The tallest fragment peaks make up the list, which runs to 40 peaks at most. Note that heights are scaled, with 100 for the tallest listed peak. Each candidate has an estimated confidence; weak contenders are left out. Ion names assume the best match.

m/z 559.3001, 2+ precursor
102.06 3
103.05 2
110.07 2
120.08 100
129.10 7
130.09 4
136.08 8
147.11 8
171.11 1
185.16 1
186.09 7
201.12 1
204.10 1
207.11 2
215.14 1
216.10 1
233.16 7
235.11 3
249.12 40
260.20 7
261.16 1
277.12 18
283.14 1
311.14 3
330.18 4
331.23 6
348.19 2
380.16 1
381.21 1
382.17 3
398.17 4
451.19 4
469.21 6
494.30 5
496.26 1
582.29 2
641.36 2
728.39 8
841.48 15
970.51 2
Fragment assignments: y1+ +K (147.11), y2+ +L (260.20), y3+ +A (331.23), y4+ +Y (494.30), y5+ +F (641.36), y6+ +S (728.39), y7+ +L (841.48), y8+ +E (970.51), b2+ +FE (277.12), y1-H2O+ (129.10), y1-NH3+ (130.09), a2+ (249.12), int(LS) (201.12), int(SF-CO) (207.11), int(SF) (235.11), int(FY-CO) (283.14), int(FY) (311.14), int(LSF-H2O) (330.18), int(LSF) (348.19), int(SFY-H2O) (380.16), int(FYA) (382.17), int(SFY) (398.17), int(SFYA) (469.21), E immonium (102.06), F immonium (120.08), Y immonium (136.08)
Top candidate: FELSFYALK, 0.99
Elemental formula: C56H80N10O14
Calculated monoisotopic mass: 1116.5855 Da
Precursor error: +0.1 ppm
Explained intensity: 88%
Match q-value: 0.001
Source protein: Argininosuccinate synthase (DASC09_049070, A0AAV5QT51)
Protein positions: 127-135
Order not shown by the fragments: none

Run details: The biological source of the sample is Saccharomycopsis capsularis. Sample conditions: strain: CBS5638; material: cells; treatment: sporulation; time: 24 days; medium: YM agar. The proteins had been digested by trypsin. The mass spectrometer used for acquisition was Q Exactive. Fragments with a clear isotope pattern were recalculated as singly charged ions.